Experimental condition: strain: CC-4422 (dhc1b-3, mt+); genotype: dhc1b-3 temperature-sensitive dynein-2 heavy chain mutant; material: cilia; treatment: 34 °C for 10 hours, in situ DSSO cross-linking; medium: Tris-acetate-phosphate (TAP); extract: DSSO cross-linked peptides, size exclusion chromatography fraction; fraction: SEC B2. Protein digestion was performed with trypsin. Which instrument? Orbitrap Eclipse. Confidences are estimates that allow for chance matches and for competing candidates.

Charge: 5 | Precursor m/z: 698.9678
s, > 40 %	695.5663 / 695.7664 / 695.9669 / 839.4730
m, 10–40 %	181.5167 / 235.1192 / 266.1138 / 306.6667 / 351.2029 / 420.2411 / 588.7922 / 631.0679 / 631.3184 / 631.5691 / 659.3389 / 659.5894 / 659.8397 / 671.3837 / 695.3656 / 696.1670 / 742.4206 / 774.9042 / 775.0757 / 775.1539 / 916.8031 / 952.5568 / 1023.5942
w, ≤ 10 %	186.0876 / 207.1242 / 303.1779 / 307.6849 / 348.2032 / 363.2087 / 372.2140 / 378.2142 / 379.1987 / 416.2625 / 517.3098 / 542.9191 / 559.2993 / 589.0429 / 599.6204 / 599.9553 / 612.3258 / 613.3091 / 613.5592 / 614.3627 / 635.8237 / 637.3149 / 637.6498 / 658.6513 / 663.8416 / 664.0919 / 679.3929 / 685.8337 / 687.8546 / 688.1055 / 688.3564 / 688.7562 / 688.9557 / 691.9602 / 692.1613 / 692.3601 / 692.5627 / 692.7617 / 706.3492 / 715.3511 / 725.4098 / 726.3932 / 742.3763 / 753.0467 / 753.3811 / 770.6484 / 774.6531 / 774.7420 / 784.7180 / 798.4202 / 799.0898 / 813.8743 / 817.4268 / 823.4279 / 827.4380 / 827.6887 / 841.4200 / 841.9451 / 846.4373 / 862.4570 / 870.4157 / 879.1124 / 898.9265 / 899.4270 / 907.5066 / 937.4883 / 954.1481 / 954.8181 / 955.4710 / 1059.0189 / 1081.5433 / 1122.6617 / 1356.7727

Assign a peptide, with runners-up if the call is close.
  QGPLPHLPNSGAGEQGHPGGFVPHVALPAGPTLAGR (99%)

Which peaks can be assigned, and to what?
- 839.47: y9
- 695.77: prec-NH3^5+ isotope
- 695.57: prec-NH3^5+
- 695.97: prec-NH3^5+ 2nd isotope
- 695.37: prec-H2O^5+
- 696.17: prec-NH3^5+ 3rd isotope
- 1023.59: y11
- 235.12: int(PH)
- 420.24: y9^2+
- 266.11: b3-NH3
- 952.56: y10
- 671.38: y7
- 916.80: y29^3+
- 306.67: b6-H2O^2+
- 775.08: y24^3+ isotope
- 742.42: y8
- 614.36: y6
- 613.31: b6-NH3
- 307.68: y6^2+
- 726.39: b7-NH3
- 907.51: y19^2+
- 725.41: b7-H2O
- 1122.66: y12
- 363.21: b7-H2O^2+
- 612.33: b6-H2O
- 517.31: y5
- 207.12: int(PH-CO)
- 303.18: y3
- 774.74: y24^3+
- 416.26: y4
- 937.49: b9-NH3
- 1356.77: y14
- 1059.02: b22-H2O^2+
- 348.20: int(LPH)
- 817.43: y26^3+
- 559.30: int(PHLPN)
- 798.42: y25^3+
- 846.44: y27^3+
- 186.09: b2
- 379.20: b4-NH3
- 1081.54: b11-NH3
- 372.21: b7^2+
- 378.21: b4-H2O

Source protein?
Uncharacterized protein (CHLRE_06g302250v5, A0A2K3DR52), residues 912 to 947.

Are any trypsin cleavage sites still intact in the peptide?
Count: 0.